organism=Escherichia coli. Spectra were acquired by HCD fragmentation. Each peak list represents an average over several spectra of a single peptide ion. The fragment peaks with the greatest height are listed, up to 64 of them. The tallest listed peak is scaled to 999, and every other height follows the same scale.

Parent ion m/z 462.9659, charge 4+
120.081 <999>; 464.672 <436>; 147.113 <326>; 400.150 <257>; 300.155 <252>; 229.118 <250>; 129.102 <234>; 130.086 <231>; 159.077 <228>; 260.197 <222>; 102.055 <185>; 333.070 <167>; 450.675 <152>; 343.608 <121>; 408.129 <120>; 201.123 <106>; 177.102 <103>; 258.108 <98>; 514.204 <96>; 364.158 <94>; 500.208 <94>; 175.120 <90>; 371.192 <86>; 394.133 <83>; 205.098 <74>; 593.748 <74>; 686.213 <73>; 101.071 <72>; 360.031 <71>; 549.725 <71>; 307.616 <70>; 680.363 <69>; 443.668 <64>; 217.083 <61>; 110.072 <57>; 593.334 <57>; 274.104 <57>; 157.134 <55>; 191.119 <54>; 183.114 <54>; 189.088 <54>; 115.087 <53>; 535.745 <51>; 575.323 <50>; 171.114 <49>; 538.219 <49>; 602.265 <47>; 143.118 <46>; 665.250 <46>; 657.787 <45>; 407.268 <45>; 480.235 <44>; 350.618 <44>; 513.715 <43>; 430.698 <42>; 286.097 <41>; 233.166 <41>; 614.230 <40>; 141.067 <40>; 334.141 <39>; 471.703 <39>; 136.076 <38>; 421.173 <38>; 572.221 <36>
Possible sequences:
1. IDAAFQDEVAASEGFLK plus a potassium ion in place of a proton (+37.956 Da), site not determined (99%)
From protein: Histidine-binding periplasmic protein (hisJ, P0AEU0); Position in protein: 177-193; Protein's organism: Escherichia coli
Peak annotations: immonium Q (101.071); immonium E (102.055); immonium F (120.081); y1-H2O (129.102); y1-NH3 (130.086); AS-H2O internal (141.067); VA-CO internal (143.118); y1 (147.113); AS internal (159.077); VA internal (171.114); GF-CO internal (177.102); SE-CO internal (189.088); a2 (201.123); GF internal (205.098); SE internal (217.083); b2 (229.118); DAA internal (258.108); y2 (260.197); SEG internal (274.104); b3 (300.155); EGF internal (334.141); b4 (371.192); y3 (407.268); SEGF internal (421.173); y5-H2O (575.323); y5 (593.334); y11-NH3 2+ (593.748); y11 2+ (602.265); y12-NH3 2+ (657.787); y6 (680.363)